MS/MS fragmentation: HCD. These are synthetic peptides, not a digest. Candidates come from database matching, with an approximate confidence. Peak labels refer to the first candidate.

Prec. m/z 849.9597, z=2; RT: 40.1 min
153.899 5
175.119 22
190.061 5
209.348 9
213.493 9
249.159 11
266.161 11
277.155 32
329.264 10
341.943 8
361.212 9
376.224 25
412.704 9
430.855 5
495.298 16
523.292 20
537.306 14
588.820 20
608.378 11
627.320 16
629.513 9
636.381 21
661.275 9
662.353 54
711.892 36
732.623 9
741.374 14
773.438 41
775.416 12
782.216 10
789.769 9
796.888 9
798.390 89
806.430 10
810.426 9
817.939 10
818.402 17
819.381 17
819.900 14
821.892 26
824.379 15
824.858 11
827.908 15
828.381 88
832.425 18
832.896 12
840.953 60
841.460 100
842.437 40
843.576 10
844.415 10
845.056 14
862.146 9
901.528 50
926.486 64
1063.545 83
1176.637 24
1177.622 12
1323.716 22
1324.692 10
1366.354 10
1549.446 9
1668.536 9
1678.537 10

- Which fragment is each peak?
  175.119 y1 +R
627.320 y5
741.374 y6 +N
798.390 y7 +G
926.486 y8 +K
1063.545 y9 +H
1176.637 y10 +L
588.820 y10²⁺
662.353 y11²⁺ +F
711.892 y12²⁺ +V
277.155 b2 +YL
376.224 b3 +V
523.292 b4 +F
636.381 b5 +L
773.438 b6 +H
901.528 b7 +K
249.159 a2
495.298 a4
608.378 a5
840.953 precursor-H2O²⁺
266.161 internal HK
841.460 precursor-H2O²⁺ M+1

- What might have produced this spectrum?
  YLVFLHKGNFFSAR
P(correct): 99%

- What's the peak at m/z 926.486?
  m/z 926.486 is identified as y8, representing the last 8 residues (KGNFFSAR), charge 1+.

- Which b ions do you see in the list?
  b2, b3, b4, b5, b6 and b7.

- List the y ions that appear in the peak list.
  y1, y5, y6, y7, y8, y9, y10, y11 and y12.